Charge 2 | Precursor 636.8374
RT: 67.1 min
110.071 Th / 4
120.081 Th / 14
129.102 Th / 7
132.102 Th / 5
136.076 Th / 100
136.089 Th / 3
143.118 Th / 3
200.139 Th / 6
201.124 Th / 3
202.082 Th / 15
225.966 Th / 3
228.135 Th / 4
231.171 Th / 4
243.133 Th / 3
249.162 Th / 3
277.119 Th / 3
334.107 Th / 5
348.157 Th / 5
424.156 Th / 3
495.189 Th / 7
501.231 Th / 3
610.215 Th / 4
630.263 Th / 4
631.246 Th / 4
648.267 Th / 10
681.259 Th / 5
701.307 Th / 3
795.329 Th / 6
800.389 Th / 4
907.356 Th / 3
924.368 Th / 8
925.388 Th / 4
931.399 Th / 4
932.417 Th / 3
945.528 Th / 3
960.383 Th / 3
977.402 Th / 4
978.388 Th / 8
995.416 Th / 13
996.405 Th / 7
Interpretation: GVGTDEAAVIEVL [85%]; alternatively something unlisted [15%]
PTMs: none | Molecular formula: C55H93N13O21 | Calculated monoisotopic mass: 1271.6609 Da | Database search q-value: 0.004 | Neutral mass: 1271.660 Da | Termini: one end was not made by the enzyme | Order not shown by the fragments: G1-A7, I10-E11
Fragment assignments:
* 129.102 = a2
* 132.102 = y1
* 231.171 = y2
* 630.263 = b7
* 701.307 = b8
* 800.389 = b9

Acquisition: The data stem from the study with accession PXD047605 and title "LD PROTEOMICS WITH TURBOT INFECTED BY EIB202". The specimen is from Scophthalmus maximus. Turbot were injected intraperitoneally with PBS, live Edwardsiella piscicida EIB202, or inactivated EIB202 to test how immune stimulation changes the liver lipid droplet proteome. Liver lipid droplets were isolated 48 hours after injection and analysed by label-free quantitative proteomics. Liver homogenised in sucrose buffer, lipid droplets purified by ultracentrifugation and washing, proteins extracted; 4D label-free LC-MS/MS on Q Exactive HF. Recorded for this sample: material: liver lipid droplets; time: 48 hours post-injection; treatment: PBS injection (control). Protease for the digest: trypsin. Precursors were fragmented using HCD; instrument: Q Exactive HF.